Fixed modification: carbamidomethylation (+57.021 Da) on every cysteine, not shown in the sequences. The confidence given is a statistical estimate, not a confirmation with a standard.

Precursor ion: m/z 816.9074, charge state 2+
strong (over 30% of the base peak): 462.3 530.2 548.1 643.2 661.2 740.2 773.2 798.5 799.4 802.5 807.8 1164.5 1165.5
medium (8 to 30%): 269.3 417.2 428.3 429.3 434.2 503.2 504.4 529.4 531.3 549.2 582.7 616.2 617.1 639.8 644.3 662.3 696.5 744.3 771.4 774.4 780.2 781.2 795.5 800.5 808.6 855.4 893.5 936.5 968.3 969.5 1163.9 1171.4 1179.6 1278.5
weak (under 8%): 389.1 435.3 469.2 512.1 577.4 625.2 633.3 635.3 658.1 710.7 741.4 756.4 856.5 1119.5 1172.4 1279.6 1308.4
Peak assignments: 462.3 y4; 577.4 y5 +D; 740.2 y6 +Y; 855.4 y7 +D; 428.3 y7++; 968.3 y8 +L; 1164.5 y10 +PV; 582.7 y10++; 1278.5 y11 +N; 639.8 y11++; 696.5 y12++ +L; 469.2 b5; 893.5 b9; 1171.4 b11 +YD; 1308.4 b12 +H; 548.1 b6-H2O; 807.8 precursor-H2O++; 856.5 y7 isotope; 969.5 y8 isotope; 1165.5 y10 isotope; 1172.4 b11 isotope; 1279.6 y11 isotope
Sequence: GPSLNPVLDYDHGSR[+6.0201]
Match confidence: very strong
Runners-up: none in contention
Modified residues: a heavy SILAC label on R15
Formula: C64[13C]6H107N21O24
Theoretical neutral mass: 1631.7999 Da
Precursor error: +0.2 ppm
Bond coverage: 9 of 14
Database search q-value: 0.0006
Measured neutral mass: 1631.800 Da
Order not shown by the fragments: G1-S3, P6-V7, G13-R15

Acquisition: Sample origin: Mus musculus. Sample details: strain: TtT/GF; material: cultured cells; silac mix: vehicle (light) and TGFβ (heavy); fraction: fraction 9. The peptides result from digestion with trypsin. Which instrument? LTQ Orbitrap. The fragment scans are low resolution (about ±0.5 m/z).